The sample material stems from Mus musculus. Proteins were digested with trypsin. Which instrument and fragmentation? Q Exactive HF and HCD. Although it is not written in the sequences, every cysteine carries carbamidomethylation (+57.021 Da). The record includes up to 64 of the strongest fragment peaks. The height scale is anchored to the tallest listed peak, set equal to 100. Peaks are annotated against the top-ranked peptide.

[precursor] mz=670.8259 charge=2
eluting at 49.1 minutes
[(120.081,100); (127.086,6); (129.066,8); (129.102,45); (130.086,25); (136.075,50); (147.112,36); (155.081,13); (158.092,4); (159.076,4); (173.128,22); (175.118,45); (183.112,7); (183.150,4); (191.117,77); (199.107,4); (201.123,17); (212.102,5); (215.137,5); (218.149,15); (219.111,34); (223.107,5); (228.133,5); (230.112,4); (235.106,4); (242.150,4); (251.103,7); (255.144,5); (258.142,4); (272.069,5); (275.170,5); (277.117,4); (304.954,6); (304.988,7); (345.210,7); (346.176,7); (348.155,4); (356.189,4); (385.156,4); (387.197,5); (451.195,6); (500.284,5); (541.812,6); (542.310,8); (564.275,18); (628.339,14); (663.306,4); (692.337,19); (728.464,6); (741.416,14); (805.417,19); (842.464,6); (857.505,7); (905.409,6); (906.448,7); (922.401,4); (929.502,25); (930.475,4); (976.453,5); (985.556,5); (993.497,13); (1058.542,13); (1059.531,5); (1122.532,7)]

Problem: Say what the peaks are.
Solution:
175.12,y1 +R
451.20,y3 +M[Oxidation]E
564.28,y4 +L
692.34,y5 +Q
805.42,y6 +L
993.50,y8 +ST
1122.53,y9 +E
219.11,b2 +AF
348.16,b3 +E
158.09,y1-17
387.20,y3-64
628.34,y5-64
741.42,y6-64
842.46,y7-64
929.50,y8-64
1058.54,y9-64
191.12,a2
215.14,internal TL
242.15,internal LQ
277.12,internal FE
120.08,immonium F

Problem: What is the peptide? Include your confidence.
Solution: AFESTLQLM[Oxidation]ER (confident)

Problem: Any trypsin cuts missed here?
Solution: Missed sites: 0.